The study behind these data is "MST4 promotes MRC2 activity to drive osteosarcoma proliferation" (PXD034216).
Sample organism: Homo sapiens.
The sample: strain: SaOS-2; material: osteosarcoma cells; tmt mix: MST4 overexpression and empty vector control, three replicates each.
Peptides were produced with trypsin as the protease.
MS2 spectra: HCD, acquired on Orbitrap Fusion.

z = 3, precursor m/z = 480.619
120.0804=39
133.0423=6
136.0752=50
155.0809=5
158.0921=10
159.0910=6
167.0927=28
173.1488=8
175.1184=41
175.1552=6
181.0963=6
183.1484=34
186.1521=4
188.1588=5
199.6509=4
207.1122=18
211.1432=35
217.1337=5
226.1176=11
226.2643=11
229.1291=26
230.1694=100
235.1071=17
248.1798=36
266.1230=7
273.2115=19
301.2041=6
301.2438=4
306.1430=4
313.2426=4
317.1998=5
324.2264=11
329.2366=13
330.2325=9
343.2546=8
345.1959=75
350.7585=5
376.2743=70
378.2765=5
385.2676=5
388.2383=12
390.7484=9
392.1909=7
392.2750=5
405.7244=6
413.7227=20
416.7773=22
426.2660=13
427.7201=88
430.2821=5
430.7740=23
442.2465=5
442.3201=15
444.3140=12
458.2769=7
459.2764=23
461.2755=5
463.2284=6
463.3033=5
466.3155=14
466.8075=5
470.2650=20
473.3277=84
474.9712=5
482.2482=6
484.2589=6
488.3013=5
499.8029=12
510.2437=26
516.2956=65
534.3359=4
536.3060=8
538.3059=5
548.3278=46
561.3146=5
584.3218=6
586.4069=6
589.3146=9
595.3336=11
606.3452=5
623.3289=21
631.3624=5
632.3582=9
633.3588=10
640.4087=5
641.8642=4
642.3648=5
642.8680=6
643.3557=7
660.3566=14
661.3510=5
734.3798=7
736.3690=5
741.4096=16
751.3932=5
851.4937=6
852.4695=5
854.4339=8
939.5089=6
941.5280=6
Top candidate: (tmt)-DPFAH(cam)LPK(tmt) (fairly confident, 90%)
PTMs: a TMT 6/10/11-plex tag on the N-terminus, carbamidomethylation on H5 and a TMT 6/10/11-plex tag on K8; Chemical formula: C62[13C]8H108N14[15N]2O16; Theoretical neutral mass: 1438.8338 Da; Protein: Elongation factor 1-gamma (EEF1G, P26641); Position in protein: 278-285; Organism: Homo sapiens; Observed mass: 1438.835 Da; Order not shown by the fragments: none
Ions assigned: 376.2743: y1 +K(tmt), 473.3277: y2 +P, 586.4069: y3 +L, 390.7484: y4++ +H(cam), 426.2660: y5++ +A, 499.8029: y6++ +F, 548.3278: y7++ +P, 345.1959: b1 +(tmt)-D, 442.2465: b2 +P, 589.3146: b3 +F, 660.3566: b4 +A, 854.4339: b5 +H(cam), 427.7201: b5++, 484.2589: b6++ +L, 317.1998: a1, 561.3146: a3, 632.3582: a4, 510.2437: int PFAH(cam), 623.3289: int PFAH(cam)L, 120.0804: F immonium, 230.1694: whole tag